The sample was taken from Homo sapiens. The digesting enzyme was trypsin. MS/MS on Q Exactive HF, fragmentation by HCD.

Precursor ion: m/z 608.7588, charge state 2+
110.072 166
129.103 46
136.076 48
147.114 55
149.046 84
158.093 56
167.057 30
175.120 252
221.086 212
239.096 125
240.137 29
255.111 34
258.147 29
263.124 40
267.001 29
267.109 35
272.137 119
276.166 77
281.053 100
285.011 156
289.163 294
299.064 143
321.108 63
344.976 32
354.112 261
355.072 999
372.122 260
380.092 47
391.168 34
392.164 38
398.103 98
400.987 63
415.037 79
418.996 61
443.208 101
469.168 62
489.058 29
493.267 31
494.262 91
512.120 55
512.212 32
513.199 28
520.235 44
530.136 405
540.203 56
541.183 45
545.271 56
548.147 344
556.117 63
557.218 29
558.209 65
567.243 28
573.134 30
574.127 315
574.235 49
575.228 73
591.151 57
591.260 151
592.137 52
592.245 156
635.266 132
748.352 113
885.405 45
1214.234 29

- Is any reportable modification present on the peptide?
  Nope.

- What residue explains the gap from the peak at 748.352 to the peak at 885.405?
  The spacing of 137.053 matches histidine (H), whose residue mass is 137.059.

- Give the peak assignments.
  y1 +R 175.120
y2 +T 276.166
y4 +DE 520.235
y5 +D 635.266
y6 +I 748.352
y7 +H 885.405
y7^2+ 443.208
b4 469.168
y1-17 158.093
imm H 110.072

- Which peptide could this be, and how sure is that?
  DSEHIDDETR (confidence 99%)

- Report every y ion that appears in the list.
  y1, y2, y4, y5, y6 and y7.

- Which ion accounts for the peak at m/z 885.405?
  The peak at m/z 885.405 is y7: the last 7 residues (HIDDETR), charge 1+.

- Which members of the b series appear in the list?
  b4.

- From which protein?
  Epiplakin (EPPK1, P58107), residues 2091 to 2100.